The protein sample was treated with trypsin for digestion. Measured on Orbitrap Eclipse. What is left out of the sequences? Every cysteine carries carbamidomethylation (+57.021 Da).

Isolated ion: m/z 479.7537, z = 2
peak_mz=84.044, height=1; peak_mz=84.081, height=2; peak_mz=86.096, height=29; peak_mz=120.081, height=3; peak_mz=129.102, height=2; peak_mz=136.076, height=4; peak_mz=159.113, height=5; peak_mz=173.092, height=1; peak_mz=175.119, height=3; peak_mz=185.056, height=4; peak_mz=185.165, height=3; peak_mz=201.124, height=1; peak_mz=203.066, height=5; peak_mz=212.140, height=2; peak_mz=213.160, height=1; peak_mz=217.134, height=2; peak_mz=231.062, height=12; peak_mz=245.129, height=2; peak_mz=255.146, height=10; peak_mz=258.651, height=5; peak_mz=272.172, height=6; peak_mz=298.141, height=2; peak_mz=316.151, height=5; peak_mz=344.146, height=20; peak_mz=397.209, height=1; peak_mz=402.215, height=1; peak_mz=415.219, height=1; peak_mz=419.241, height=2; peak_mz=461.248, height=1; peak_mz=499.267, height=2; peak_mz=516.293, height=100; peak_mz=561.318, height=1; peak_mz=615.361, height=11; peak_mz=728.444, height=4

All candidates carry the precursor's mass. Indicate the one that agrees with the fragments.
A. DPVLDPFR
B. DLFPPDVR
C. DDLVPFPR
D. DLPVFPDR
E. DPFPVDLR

DDLVPFPR, labeled C.

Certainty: high
Explained peaks: {"y4": 516.293, "immonium L/I": 86.096, "b3": 344.146, "b2": 231.062, "y5": 615.361, "y2-NH3": 255.146, "y2": 272.172, "y4++": 258.651, "a2": 203.066, "a3": 316.151, "y6": 728.444, "y1": 175.119, "immonium F": 120.081, "int LV-CO": 185.165, "y3": 419.241, "int PF": 245.129, "int PF-CO": 217.134, "y4-NH3": 499.267, "y3-NH3": 402.215, "int LV": 213.160}